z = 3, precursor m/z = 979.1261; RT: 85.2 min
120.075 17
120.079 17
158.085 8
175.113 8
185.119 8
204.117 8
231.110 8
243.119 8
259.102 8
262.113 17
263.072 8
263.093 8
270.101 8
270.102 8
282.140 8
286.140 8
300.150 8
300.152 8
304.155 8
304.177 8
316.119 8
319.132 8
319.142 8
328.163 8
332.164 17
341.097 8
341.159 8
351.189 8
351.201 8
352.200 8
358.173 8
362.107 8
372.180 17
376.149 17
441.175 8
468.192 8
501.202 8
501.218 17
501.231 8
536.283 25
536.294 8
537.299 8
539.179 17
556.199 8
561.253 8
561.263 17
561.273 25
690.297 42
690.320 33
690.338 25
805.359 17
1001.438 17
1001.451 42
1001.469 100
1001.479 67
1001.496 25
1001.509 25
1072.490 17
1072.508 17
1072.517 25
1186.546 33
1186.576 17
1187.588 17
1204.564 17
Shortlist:
  ESANGDLALM[Oxidation]DAVLEGFNAPVDEGAEER (about even, 60%)
Neutral mass: 2934.356 Da
Fragment assignments:
120.075 17 ?
120.079 17 immonium F
158.085 8 ?
175.113 8 ?
185.119 8 ?
204.117 8 ?
231.110 8 ?
243.119 8 ?
259.102 8 ?
262.113 17 ?
263.072 8 ?
263.093 8 ?
270.101 8 ?
270.102 8 ?
282.140 8 ?
286.140 8 int(GDL)
300.150 8 ?
300.152 8 ?
304.155 8 ?
304.177 8 ?
316.119 8 ?
319.132 8 ?
319.142 8 int(GFN)
328.163 8 ?
332.164 17 int(ALM[Oxidation])
341.097 8 ?
341.159 8 ?
351.189 8 ?
351.201 8 ?
352.200 8 ?
358.173 8 ?
362.107 8 ?
372.180 17 ?
376.149 17 ?
441.175 8 b5-H2O+
468.192 8 ?
501.202 8 ?
501.218 17 ?
501.231 8 y9++
536.283 25 ?
536.294 8 ?
537.299 8 ?
539.179 17 ?
556.199 8 b6-H2O+
561.253 8 ?
561.263 17 y5+
561.273 25 ?
690.297 42 ?
690.320 33 ?
690.338 25 ?
805.359 17 ?
1001.438 17 ?
1001.451 42 y9+
1001.469 100 ?
1001.479 67 ?
1001.496 25 ?
1001.509 25 ?
1072.490 17 y10+
1072.508 17 ?
1072.517 25 ?
1186.546 33 ?
1186.576 17 ?
1187.588 17 ?
1204.564 17 ?

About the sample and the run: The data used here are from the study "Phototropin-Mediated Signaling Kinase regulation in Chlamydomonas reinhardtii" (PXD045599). The sample was taken from Chlamydomonas reinhardtii. Proteolysis: trypsin. Analysis was carried out on TripleTOF 5600.